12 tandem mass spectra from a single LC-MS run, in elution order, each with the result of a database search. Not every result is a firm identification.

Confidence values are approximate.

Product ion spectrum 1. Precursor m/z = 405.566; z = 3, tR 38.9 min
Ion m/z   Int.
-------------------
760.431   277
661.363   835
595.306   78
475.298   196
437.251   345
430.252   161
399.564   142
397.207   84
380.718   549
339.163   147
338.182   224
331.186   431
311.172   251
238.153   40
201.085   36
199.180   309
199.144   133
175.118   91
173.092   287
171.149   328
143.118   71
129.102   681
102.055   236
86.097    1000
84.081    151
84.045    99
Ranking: {"QGAVVVGETAKR": "90%"}
Monoisotopic mass: 1213.6779 Da; Cleavages seen: 5 of 11; Order taken from the database: Q1-V4, G7-E8, T9-K11
Fragment matches:
* 84.05 = imm. E-H2O
* 84.08 = imm. K-NH3
* 102.06 = imm. E
* 171.15 = internal VV-CO
* 173.09 = internal TA
* 175.12 = y1
* 199.14 = internal VV
* 238.15 = y4 2+
* 331.19 = y6 2+
* 338.18 = b4-H2O
* 339.16 = b4-NH3
* 380.72 = y7 2+
* 399.56 = p-H2O 3+
* 430.25 = y8 2+
* 437.25 = b5-H2O
* 475.30 = y4
* 661.36 = y6
* 760.43 = y7

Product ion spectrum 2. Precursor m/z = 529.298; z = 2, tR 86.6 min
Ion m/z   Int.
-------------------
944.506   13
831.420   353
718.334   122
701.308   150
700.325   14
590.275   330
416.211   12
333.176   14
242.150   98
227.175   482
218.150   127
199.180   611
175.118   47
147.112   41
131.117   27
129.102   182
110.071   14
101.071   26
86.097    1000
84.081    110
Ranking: {"LLLQGAEDAK": "99%"}
Monoisotopic mass: 1056.5815 Da; Cleavages seen: 7 of 9; Order taken from the database: G5-E7
Fragment matches:
* 84.08 = imm. K-NH3
* 86.10 = imm. L/I
* 101.07 = imm. Q
* 129.10 = y1-H2O
* 147.11 = y1
* 199.18 = a2
* 218.15 = y2
* 227.18 = b2
* 242.15 = internal LQ
* 333.18 = y3
* 416.21 = y8 2+
* 590.28 = y6
* 700.33 = y7-H2O
* 701.31 = y7-NH3
* 718.33 = y7
* 831.42 = y8
* 944.51 = y9

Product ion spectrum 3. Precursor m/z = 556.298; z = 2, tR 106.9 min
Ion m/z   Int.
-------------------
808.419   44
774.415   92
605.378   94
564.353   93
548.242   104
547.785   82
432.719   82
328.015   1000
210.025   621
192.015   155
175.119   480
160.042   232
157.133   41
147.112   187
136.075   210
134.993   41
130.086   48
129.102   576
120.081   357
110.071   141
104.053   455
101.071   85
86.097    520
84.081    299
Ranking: {"FREDLLYR": "98%"}
Monoisotopic mass: 1110.5822 Da; Cleavages seen: 4 of 7; Order taken from the database: F1-R2, E3-D4
Fragment matches:
* 86.10 = imm. L/I
* 120.08 = imm. F
* 136.08 = imm. Y
* 175.12 = y1
* 547.79 = p-NH3 2+
* 548.24 = b4
* 564.35 = y4
* 774.42 = b6
* 808.42 = y6

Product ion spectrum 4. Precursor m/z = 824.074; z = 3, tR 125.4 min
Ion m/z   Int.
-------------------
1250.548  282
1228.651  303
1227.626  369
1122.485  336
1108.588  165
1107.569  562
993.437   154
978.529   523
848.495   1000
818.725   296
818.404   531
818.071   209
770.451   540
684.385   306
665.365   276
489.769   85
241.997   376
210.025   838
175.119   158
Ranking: {"ELC(cam)REYAAEQIEGQKTEFIR": "90%"}
Monoisotopic mass: 2469.1958 Da; Cleavages seen: 7 of 19; Order taken from the database: E1-A8, G13-K15, T16-I19
Fragment matches:
* 175.12 = y1
* 489.77 = y8 2+
* 665.37 = y5
* 818.07 = p-H2O 3+
* 818.40 = p-NH3 3+
* 978.53 = y8
* 993.44 = b8
* 1107.57 = y9
* 1122.49 = b9
* 1250.55 = b10

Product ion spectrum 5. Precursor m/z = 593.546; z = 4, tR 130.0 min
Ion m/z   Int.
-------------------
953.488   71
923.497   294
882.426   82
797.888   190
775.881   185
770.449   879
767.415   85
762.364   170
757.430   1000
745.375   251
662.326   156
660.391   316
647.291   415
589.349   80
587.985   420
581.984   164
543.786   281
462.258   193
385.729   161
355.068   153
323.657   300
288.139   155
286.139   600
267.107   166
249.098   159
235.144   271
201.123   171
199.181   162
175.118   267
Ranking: {"QQAHQALAAEIEQAHQQWQR": "90%"}
Monoisotopic mass: 2370.1577 Da; Cleavages seen: 7 of 19; Order taken from the database: Q1-L7, A9-E10, I11-Q13, Q16-Q19
Fragment matches:
* 175.12 = y1
* 288.14 = b5-H2O 2+
* 323.66 = b6-H2O 2+
* 647.29 = b6-NH3
* 662.33 = y10 2+
* 745.38 = y5
* 762.36 = y12 2+
* 797.89 = y13 2+
* 882.43 = y6
* 953.49 = y7

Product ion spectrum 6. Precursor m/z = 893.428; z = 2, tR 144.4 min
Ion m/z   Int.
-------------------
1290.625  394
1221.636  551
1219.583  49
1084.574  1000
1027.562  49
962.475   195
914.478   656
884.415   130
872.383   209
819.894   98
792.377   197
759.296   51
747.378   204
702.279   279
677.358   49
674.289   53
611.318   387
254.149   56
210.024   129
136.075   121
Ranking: {"YENSAHGIGASLTYRF": "75%", "YENSAHGLGASLTYRF": "10%"}
Fragment matches (first sequence):
* 136.08 = imm. Y
* 611.32 = y11 2+
* 674.29 = a6
* 702.28 = b6
* 747.38 = y14 2+
* 759.30 = b7
* 872.38 = b8
* 884.42 = p-H2O 2+
* 914.48 = y8
* 1027.56 = y9
* 1084.57 = y10
* 1221.64 = y11

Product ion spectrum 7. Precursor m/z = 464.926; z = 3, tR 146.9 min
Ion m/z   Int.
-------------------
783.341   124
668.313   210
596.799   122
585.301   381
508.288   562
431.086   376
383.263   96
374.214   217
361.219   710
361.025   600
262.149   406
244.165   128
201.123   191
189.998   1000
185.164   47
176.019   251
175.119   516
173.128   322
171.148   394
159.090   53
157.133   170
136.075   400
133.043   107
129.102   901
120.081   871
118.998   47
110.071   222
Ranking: {"VKLLGVDC(cam)FVSR": "98%"}
Monoisotopic mass: 1391.7595 Da; Cleavages seen: 6 of 11; Order taken from the database: V1-V6
Fragment matches:
* 120.08 = imm. F
* 133.04 = imm. C(cam)
* 175.12 = y1
* 262.15 = y2
* 361.22 = y3
* 383.26 = internal LLGV
* 508.29 = y4
* 668.31 = y5
* 783.34 = y6

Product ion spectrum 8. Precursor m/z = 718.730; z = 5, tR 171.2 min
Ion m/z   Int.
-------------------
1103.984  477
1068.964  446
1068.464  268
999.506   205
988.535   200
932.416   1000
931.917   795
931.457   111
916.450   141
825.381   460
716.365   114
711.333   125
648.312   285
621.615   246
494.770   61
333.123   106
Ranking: {"SHTVSAQGGITC(cam)AIASADPNDDWRWHMYDTVK": "60%"}
Fragment matches:
* 333.12 = internal TC(cam)A
* 621.62 = y14 3+
* 711.33 = b7
* 825.38 = b9
* 931.92 = y14 2+
* 932.42 = y14 2+ isotope
* 1068.46 = y17 2+
* 1068.96 = y17 2+ isotope
* 1103.98 = y18 2+

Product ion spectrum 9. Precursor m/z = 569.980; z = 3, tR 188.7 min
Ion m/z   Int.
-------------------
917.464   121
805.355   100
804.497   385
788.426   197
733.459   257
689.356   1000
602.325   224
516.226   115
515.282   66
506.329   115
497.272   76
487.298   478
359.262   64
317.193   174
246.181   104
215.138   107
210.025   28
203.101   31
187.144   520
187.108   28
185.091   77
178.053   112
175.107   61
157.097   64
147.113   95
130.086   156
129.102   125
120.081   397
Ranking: {"TTSPTTTDVANLFIVK": "90%"}
Monoisotopic mass: 1706.9091 Da; Cleavages seen: 8 of 15; Order taken from the database: S3-D8, N11-L12
Fragment matches:
* 120.08 = imm. F
* 129.10 = y1-H2O
* 130.09 = y1-NH3
* 147.11 = y1
* 175.11 = a2
* 185.09 = b2-H2O
* 203.10 = b2
* 246.18 = y2
* 359.26 = y3
* 506.33 = y4
* 516.23 = internal PTTTD
* 733.46 = y6
* 804.50 = y7
* 805.36 = b8
Further peaks fit a co-eluting peptide: TIQTAFQEVSDGLAAR (3+, m/z 569.63): b2 215.14, y3 317.19, y5 487.30, b5 515.28, y6 602.33, y7 689.36, y8 788.43, y9 917.46

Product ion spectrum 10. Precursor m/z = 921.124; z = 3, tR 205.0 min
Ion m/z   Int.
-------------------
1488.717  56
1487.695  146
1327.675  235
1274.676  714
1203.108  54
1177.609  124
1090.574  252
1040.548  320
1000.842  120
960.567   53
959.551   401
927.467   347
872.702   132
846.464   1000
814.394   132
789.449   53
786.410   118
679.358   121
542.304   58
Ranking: {"SRAPDTWILTADC(cam)PSMLGTVDVVTR": "90%"}
Monoisotopic mass: 2760.3575 Da; Cleavages seen: 10 of 24; Order taken from the database: S1-W7, T10-D12, T19-R25
Fragment matches:
* 789.45 = y7
* 814.39 = b7
* 846.46 = y8
* 927.47 = b8
* 959.55 = y9
* 1040.55 = b9
* 1090.57 = y10
* 1177.61 = y11
* 1274.68 = y12
* 1327.68 = b12
* 1487.70 = b13

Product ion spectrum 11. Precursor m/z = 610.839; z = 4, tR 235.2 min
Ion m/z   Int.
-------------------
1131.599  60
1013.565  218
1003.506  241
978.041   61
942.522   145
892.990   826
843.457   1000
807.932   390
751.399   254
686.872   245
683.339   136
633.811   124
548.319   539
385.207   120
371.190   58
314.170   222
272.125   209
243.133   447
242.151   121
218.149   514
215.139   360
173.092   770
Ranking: {"TAIEAAVVALEAAVKGDDKAAIDAK": "99%"}
Monoisotopic mass: 2439.3221 Da; Cleavages seen: 12 of 24; Order taken from the database: T1-A2, I3-E4, A12-V14, G16-D23, A24-K25
Fragment matches:
* 173.09 = b2
* 215.14 = internal IE-CO
* 218.15 = y2
* 242.15 = internal AAV
* 243.13 = internal IE
* 272.13 = internal EAA
* 314.17 = internal AIE
* 371.19 = internal EAAV
* 385.21 = internal AIEA
* 686.87 = y14 2+
* 751.40 = y15 2+
* 807.93 = y16 2+
* 843.46 = y17 2+
* 892.99 = y18 2+
* 942.52 = y19 2+
* 978.04 = y20 2+
* 1003.51 = y10
* 1013.57 = y21 2+
* 1131.60 = y11

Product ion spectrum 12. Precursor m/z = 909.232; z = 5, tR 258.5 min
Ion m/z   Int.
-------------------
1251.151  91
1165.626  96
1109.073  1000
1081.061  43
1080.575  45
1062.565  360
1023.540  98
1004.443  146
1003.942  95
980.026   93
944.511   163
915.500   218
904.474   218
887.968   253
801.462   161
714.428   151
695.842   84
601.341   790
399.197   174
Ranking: {"QKFAGETHAYSVAWADDEVEEMLENC(cam)DKIIFNSIGQLQR": "60%"}
Fragment matches:
* 601.34 = y5
* 695.84 = b13 2+
* 714.43 = y6
* 801.46 = y7
* 915.50 = y8
* 1003.94 = b18 2+
* 1004.44 = b26 3+
* 1062.57 = y9
* 1081.06 = y18-H2O 2+

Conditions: Taxon: Pseudomonas putida KT2440. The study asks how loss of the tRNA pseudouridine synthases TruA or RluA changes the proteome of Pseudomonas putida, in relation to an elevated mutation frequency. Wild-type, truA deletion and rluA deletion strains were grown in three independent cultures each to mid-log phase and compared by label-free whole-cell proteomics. Sample conditions: strain: PaW85 (KT2440 isogenic); material: whole cells; genotype: rluA deletion; medium: M9 glucose + casamino acids; time: mid-log phase. The digestion used trypsin. Instrument | LTQ Orbitrap XL.